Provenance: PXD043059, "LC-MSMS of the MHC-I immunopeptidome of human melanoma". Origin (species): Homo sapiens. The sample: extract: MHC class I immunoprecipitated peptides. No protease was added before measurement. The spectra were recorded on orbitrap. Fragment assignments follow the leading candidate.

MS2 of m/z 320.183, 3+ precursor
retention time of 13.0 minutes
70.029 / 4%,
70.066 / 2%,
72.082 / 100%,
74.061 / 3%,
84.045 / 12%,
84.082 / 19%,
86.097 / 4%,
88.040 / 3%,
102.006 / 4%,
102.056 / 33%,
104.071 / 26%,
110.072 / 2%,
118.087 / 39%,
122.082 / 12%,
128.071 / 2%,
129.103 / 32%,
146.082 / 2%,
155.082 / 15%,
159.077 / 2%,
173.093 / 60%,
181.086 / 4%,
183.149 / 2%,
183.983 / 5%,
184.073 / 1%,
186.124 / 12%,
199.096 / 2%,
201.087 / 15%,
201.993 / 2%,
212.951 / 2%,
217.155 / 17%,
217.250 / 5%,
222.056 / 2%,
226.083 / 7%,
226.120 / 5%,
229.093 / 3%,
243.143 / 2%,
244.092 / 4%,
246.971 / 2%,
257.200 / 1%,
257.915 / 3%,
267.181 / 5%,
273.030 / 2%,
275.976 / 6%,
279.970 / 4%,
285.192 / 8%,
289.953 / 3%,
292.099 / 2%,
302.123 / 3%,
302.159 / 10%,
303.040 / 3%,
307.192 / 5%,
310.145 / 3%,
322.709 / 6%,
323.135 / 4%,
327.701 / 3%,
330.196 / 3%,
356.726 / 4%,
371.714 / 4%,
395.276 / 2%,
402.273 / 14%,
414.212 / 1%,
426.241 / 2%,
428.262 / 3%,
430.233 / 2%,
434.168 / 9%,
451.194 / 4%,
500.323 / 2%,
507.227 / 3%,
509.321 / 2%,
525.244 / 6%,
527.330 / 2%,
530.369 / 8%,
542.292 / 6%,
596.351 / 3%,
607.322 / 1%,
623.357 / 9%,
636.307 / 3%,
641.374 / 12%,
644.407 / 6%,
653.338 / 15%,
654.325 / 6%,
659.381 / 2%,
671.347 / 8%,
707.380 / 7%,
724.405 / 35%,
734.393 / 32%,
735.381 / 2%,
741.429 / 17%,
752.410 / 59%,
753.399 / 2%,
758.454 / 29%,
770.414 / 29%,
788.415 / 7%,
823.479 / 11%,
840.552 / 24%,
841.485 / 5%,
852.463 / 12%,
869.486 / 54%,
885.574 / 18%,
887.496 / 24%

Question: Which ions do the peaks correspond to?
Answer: {"y1+ +V": 118.087, "y2+ +V": 217.155, "y4+ +GK": 402.273, "y5+ +K": 530.369, "y6+ +N": 644.407, "y6++": 322.709, "y7+ +N": 758.454, "y8+ +E": 887.496, "b2+ +AE": 201.087, "y7-NH3+": 741.429, "y8-H2O+": 869.486, "a2+": 173.093, "int(GKV)": 285.192, "int(NNKG)": 414.212, "int(NKGK)": 428.262, "immonium V": 72.082, "immonium E-H2O": 84.045, "immonium K-NH3": 84.082, "immonium E": 102.056}

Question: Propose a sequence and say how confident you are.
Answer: AENNKGKVV
Probability correct: 99%

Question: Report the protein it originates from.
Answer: Deoxyribonuclease TATDN1 (TATDN1, Q6P1N9), residues 100 to 108.

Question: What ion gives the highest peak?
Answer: mz=72.082; ion=immonium V; description=the immonium ion of valine

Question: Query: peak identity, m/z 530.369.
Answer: The ion at m/z 530.369 is y5+, corresponding to the last 5 residues (KGKVV), charge 1+.

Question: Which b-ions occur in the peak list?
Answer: b2.